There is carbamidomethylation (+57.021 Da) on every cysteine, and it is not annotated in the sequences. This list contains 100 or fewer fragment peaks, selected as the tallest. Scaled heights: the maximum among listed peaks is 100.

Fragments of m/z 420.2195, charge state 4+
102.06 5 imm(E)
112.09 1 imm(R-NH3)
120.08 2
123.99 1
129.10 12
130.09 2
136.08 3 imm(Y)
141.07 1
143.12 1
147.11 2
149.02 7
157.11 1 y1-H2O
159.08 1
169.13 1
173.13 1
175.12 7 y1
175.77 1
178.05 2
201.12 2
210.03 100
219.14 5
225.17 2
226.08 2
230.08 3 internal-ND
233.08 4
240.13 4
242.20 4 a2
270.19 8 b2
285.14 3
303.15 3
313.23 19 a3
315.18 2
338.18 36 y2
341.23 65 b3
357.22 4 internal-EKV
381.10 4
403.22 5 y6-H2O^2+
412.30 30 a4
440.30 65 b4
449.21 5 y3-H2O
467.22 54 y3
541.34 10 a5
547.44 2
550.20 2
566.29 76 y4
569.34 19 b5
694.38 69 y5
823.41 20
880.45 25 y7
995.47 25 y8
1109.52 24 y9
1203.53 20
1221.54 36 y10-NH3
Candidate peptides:
1) RIAVENDGEKVEYR [near certain, 99%]
Mods: none | Elemental formula: C71H116N22O25 | Calculated monoisotopic mass: 1676.8482 Da | Matched intensity: 74% | Protein: rRNA 2'-O-methyltransferase fibrillarin (CHLRE_02g077300v5, A8IA86) | Species: Chlamydomonas reinhardtii | Measured neutral mass: 1676.849 Da | Order not fixed by the main ion series: R1-I2, G8-E9

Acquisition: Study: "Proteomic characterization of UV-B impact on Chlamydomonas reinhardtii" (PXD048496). The material is from Chlamydomonas reinhardtii. Sample conditions: material: cells, membrane-enriched pellet; treatment: UV-B; time: 16 h; medium: High Salt Medium. The peptides come from proteins digested with trypsin. Mass spectrometer: Q Exactive HF.